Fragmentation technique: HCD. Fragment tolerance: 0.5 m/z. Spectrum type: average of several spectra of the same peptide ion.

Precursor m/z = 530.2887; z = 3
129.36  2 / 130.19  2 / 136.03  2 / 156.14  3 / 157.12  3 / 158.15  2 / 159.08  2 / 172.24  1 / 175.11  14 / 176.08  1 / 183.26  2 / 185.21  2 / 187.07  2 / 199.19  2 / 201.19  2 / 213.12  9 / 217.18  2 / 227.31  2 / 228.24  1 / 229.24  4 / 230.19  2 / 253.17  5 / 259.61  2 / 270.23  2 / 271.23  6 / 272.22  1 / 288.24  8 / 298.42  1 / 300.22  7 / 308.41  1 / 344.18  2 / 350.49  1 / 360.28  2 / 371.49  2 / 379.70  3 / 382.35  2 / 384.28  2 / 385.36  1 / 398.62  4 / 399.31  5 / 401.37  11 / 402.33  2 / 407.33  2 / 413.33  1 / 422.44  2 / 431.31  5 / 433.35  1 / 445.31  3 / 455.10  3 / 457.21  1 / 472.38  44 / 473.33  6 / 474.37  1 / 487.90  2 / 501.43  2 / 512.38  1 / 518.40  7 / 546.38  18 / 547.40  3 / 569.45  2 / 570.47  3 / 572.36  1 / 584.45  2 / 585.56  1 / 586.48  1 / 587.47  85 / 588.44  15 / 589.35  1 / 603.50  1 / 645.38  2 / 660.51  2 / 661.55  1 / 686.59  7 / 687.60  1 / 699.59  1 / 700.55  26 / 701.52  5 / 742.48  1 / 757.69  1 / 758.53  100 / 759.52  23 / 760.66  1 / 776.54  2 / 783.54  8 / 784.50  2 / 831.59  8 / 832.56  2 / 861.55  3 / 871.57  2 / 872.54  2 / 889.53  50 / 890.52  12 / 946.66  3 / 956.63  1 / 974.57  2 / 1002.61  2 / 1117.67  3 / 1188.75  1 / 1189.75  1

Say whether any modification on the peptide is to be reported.
Modifications to report: none.

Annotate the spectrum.
- y1, 175.11
- y2, 288.24
- y3, 401.37
- y3++, 201.19
- y4, 472.38
- y5, 587.47
- y6, 700.55
- y7, 831.59
- y8, 946.66
- y11++, 660.51
- b3, 399.31
- b4, 546.38
- b6, 758.53
- b6++, 379.70
- b7, 889.53
- b7++, 445.31
- b9, 1117.67
- y2-NH3, 271.23
- y5-NH3, 570.47
- y7-H2O++, 407.33
- b2-NH3, 253.17
- a4, 518.40
- y3 M+1, 402.33
- y4 M+1, 473.33
- b4 M+1, 547.40
- y5 M+1, 588.44
- y6 M+1, 701.52
- b6 M+1, 759.52
- y7 M+1, 832.56
- b7 M+1, 890.52

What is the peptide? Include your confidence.
IREFPDMLDALIR
Confidence: very strong

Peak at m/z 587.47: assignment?
At m/z 587.47 the ion is y5, which denotes the last 5 residues (DALIR), charge 1+.